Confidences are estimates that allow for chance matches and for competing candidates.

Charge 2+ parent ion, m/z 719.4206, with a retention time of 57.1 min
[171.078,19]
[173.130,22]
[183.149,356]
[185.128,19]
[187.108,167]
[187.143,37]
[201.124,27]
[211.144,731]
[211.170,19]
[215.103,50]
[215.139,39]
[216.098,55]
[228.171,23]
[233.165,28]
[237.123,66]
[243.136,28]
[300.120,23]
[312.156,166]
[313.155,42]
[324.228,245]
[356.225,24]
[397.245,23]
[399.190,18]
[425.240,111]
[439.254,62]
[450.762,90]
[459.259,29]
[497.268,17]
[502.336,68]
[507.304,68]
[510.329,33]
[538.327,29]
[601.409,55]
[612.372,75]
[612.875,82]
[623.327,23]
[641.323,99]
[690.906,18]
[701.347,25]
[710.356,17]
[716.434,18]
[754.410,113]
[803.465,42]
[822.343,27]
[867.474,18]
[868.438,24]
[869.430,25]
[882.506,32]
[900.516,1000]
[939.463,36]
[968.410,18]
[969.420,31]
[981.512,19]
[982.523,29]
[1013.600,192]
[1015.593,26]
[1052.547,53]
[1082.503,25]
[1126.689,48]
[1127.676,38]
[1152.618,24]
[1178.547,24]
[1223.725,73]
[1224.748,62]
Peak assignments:
y7 900.52
internal-PL 211.14
internal-PL-CO 183.15
internal-PLL 324.23
y8 1013.60
a2 187.11
b3 312.16
internal-PSDVK[GG]L 754.41
b4 425.24
internal-PSDVK[GG] 641.32
y7++ 450.76
y10++ 13C 612.88
y10++ 612.37
y3 502.34
y8++ 507.30
y4 601.41
b2 215.10
y9 1126.69
y6 803.47
a5 510.33
y7-H2O 882.51
b5 538.33
a4 397.25
internal-PSD 300.12
internal-PSDV 399.19
y5 716.43
Candidates, best first:
#1 DVPLLPSDVK[GG]LK (confidence 0.55)
#2 DVPLLPSDVKLK[GG] (confidence 0.45)
From protein: Helicase MOV-10 (MOV10, Q9HCE1)
Protein positions: 480-491
Measured neutral mass: 1436.827 Da

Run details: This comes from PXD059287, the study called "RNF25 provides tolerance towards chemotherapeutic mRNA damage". Species: Homo sapiens. Sample details: strain: HAP1; material: cells; dose: 5 µM; time: 4 hours; extract: diGly (ubiquitin remnant) peptide enrichment. Protease used: trypsin. Note that the data were acquired on Q Exactive Plus with HCD fragmentation.